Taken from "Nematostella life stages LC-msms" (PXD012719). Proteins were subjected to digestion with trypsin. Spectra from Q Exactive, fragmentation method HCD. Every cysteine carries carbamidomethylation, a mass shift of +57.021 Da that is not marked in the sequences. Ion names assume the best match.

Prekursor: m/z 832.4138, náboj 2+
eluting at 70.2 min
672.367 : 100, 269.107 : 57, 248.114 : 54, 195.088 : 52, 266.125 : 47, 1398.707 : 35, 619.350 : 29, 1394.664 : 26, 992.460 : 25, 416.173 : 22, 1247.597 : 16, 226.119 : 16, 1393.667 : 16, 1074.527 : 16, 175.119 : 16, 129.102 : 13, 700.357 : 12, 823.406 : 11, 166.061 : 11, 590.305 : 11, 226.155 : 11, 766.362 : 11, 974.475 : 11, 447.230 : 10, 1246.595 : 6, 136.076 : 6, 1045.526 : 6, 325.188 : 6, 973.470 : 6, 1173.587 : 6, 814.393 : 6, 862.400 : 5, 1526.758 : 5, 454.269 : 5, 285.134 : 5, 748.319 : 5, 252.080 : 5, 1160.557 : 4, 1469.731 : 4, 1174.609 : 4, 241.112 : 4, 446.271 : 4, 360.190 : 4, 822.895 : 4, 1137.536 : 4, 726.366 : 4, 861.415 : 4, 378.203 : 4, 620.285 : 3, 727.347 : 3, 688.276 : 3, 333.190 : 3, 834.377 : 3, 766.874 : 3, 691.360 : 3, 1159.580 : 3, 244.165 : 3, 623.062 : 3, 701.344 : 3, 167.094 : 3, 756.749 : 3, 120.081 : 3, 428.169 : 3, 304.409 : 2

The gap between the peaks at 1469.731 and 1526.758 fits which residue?
The peaks are 57.027 apart, matching glycine (G) with residue mass 57.021.

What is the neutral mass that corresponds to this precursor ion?
1662.813 Da, the result of (m/z minus 1.00728) times 2.

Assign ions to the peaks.
ion	m/z
a2	167.094
y1	175.119
b2	195.088
internal PQ	226.119
b3-H2O	248.114
b3	266.125
internal PQV	325.188
y3	333.190
y4	446.271
b6	590.305
y6	672.367
b7	691.360
y13-H2O++	726.366
internal PQVTWD	727.347
parent-H2O++	823.406
y8	973.470
b9	992.460
y9	1074.527
y10	1173.587
y12	1398.707
y13	1469.731
y14	1526.758

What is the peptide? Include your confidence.
HGAPQVTWDPELASR - 0.99
Likely co-fragmented peptide: MHFSNALLEGDNTGR, 2+, precursor 831.38. Ions: b2 269.107, b3 416.173, y4 447.230, y7 748.319, y10 1045.526, y13 1393.667